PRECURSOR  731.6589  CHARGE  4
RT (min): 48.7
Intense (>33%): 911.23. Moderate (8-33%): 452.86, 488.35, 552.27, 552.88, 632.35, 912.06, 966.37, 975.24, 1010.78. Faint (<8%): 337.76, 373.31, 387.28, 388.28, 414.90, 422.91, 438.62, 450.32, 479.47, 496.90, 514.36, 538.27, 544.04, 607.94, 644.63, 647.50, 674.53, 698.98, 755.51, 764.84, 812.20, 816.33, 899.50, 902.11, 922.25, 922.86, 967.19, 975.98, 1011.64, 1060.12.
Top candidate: MPSGK(tmtpro)VAQPTITDNK(tmtpro)DGTVTVR - fairly confident, 90%
Modified residues: a TMTpro tag on K5 and a TMTpro tag on K15; Monoisotopic mass: 2922.6094 Da; Bond coverage: 9 of 21; Taxon: Homo sapiens; Measured neutral mass: 2922.606 Da
Annotation: 373.31 = b4, 452.86 = b6²⁺, 488.35 = b7²⁺, 552.27 = b8²⁺, 632.35 = y6, 647.50 = y9²⁺, 755.51 = y11²⁺, 812.20 = y12²⁺, 911.23 = y14²⁺, 966.37 = y15-H2O²⁺, 975.24 = y15²⁺, 1010.78 = y16²⁺, 1060.12 = y17²⁺

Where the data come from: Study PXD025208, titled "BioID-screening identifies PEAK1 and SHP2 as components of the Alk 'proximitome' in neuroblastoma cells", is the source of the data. Sample: Homo sapiens. Conditions of this sample: strain: neuroblastoma cell line expressing inducible ALK-BirA*; material: cells; extract: streptavidin pull-down of biotinylated proteins. Proteins were subjected to digestion with trypsin. Fragmentation by CID; spectra measured on Orbitrap Fusion Lumos. Fragment masses are of low resolution, good to about 0.5 m/z.